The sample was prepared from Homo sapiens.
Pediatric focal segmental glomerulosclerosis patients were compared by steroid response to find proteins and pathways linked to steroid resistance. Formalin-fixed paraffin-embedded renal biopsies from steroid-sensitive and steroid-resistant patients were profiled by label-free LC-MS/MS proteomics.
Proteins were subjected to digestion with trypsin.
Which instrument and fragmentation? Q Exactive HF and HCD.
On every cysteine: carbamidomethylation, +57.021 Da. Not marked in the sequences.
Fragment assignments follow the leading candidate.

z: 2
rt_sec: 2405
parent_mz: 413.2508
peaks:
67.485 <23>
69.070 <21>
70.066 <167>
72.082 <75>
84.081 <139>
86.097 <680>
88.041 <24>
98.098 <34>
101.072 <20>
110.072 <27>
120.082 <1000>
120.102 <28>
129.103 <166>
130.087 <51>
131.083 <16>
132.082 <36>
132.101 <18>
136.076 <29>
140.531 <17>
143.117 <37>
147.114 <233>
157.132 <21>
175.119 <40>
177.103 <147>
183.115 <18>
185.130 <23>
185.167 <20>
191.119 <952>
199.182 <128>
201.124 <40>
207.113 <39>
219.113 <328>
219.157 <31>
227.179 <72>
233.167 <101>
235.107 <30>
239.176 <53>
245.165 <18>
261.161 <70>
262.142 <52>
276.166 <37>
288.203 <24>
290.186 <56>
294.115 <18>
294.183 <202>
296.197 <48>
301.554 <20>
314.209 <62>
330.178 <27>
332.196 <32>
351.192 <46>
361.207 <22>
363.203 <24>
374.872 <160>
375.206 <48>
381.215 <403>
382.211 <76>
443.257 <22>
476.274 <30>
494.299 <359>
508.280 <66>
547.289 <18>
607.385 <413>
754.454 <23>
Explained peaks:
y1 +K 147.11
y2 +F 294.18
y3 +S 381.22
y4 +I 494.30
y5 +I 607.39
y6 +F 754.45
b2 +AF 219.11
b3 +I 332.20
y1-H2O 129.10
y1-NH3 130.09
y3-H2O 363.20
a2 191.12
int. IS-H2O 183.12
int. II-CO 199.18
int. IS 201.12
int. SF-CO 207.11
int. II 227.18
int. FI-CO 233.17
int. SF 235.11
int. FI 261.16
int. IIS-H2O 296.20
int. IIS 314.21
immonium K-NH3 84.08
immonium L/I 86.10
immonium F 120.08
Match: AFIISFK (confidence 0.99)
Molecular formula: C42H64N8O9
Bond coverage: 6 of 6
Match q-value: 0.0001
Protein: Phosphopantothenate--cysteine ligase (PPCS, Q9HAB8)
Position in protein: 225-231
Species: Homo sapiens
Stretches of unproven order: none